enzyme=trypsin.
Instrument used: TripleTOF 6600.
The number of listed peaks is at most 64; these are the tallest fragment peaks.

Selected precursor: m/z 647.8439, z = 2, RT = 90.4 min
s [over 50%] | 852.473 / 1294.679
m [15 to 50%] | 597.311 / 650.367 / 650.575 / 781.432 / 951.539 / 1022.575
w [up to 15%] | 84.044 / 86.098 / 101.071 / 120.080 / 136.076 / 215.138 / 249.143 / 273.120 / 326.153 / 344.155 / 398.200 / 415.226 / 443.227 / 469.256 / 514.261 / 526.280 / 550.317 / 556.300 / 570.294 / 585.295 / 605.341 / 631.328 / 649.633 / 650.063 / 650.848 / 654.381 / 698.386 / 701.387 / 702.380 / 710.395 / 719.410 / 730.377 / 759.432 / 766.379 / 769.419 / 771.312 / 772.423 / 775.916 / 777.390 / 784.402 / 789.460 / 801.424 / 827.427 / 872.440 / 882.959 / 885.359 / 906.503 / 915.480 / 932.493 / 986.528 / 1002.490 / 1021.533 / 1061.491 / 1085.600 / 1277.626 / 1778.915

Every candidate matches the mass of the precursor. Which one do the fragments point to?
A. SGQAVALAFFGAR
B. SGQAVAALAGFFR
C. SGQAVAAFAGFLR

B, that is, SGQAVAALAGFFR. Count the b and y ions that match: 10 for A, 15 for B and 10 for C.

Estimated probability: 0.99
Fragment assignments:
ion	m/z
immonium Q-NH3	84.044
immonium L/I	86.098
immonium Q	101.071
immonium F	120.080
b3	273.120
b4	344.155
a5	415.226
b5	443.227
y3	469.256
b6	514.261
y4	526.280
b7	585.295
y5	597.311
b8	698.386
y6	710.395
b9	769.419
y7	781.432
y8	852.473
y9	951.539
y10	1022.575
p	1294.679